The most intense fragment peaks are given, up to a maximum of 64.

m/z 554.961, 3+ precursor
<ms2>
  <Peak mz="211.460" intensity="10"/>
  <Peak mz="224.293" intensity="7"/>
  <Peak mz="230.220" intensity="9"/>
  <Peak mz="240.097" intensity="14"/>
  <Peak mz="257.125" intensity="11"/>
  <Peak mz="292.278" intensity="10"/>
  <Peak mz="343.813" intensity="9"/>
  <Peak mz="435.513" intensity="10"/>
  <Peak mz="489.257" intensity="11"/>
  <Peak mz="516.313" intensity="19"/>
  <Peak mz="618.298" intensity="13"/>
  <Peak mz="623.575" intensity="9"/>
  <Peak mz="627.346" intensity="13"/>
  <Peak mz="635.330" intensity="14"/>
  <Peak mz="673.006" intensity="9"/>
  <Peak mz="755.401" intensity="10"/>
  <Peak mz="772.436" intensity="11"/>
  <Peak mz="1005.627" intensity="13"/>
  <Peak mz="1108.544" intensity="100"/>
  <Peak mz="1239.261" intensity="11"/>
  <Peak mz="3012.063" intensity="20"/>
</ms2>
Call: QQHLQQQQQLQQK (prob. 90%)
Chemical formula: C69H115N25O23
Theoretical neutral mass: 1661.8598 Da
Share of listed intensity explained: 35%
Bond coverage: 4 of 12
Protein's organism: Saccharomyces cerevisiae
Residues the ladder does not order: H3-Q5, L10-K13
Interpreted peaks:
y4: 516.31
y6: 772.44
b2: 257.13
b5: 635.33
y5-17: 627.35
y6-17: 755.40
b2-17: 240.10
b4-18: 489.26
b5-17: 618.30

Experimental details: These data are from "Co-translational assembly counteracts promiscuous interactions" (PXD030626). Origin (species): Saccharomyces cerevisiae. Experimental condition: material: affinity pull-down eluate. Digestion was done with trypsin. Instrument of acquisition: Orbitrap Fusion Lumos. Charge deconvolution was applied to those fragments whose charge was readable.